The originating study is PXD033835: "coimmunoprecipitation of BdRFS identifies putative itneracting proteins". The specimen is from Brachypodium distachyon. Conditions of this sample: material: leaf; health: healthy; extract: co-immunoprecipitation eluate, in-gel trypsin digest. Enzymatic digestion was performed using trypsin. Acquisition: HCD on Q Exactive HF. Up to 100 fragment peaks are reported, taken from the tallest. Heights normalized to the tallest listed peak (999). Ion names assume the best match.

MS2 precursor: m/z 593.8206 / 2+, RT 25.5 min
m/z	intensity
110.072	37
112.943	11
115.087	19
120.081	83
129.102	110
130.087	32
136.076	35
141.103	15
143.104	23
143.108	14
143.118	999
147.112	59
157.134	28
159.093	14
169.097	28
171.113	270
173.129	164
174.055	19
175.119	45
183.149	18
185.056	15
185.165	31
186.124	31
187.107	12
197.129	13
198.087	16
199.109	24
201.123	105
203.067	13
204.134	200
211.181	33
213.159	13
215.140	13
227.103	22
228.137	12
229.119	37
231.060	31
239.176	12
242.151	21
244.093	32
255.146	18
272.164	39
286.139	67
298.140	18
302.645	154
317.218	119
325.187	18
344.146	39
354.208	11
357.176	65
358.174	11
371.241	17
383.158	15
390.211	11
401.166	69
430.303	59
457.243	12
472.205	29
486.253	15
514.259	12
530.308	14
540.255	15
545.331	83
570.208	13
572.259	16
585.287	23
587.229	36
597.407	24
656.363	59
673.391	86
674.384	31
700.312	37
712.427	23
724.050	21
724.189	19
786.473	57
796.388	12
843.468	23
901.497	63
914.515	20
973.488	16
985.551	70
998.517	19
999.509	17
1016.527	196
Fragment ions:
y1 +K	147.112
y2 +G	204.134
y3 +L	317.218
y4 +L	430.303
y5 +D	545.331
y6 +Q	673.391
y7 +L	786.473
y8 +D	901.497
y9 +D	1016.527
b2 +GI	171.113
b3 +D	286.139
b4 +D	401.166
y1-H2O	129.102
y1-NH3	130.087
y2-H2O	186.124
y2-NH3	187.107
y6-NH3	656.363
y9-H2O	998.517
y9-NH3	999.509
b4-H2O	383.158
a2	143.118
internal ID-CO	201.123
internal DD-CO	203.067
internal ID	229.119
internal DD	231.060
internal LQ	242.151
internal QD	244.093
internal IDD	344.146
internal DLQ	357.176
internal DDLQ	472.205
Candidates, best first:
  GIDDLQDLLGK	99%
Monoisotopic mass: 1185.6241 Da; Error: +2.1 ppm; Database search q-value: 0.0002; Residues the ladder does not order: G1-I2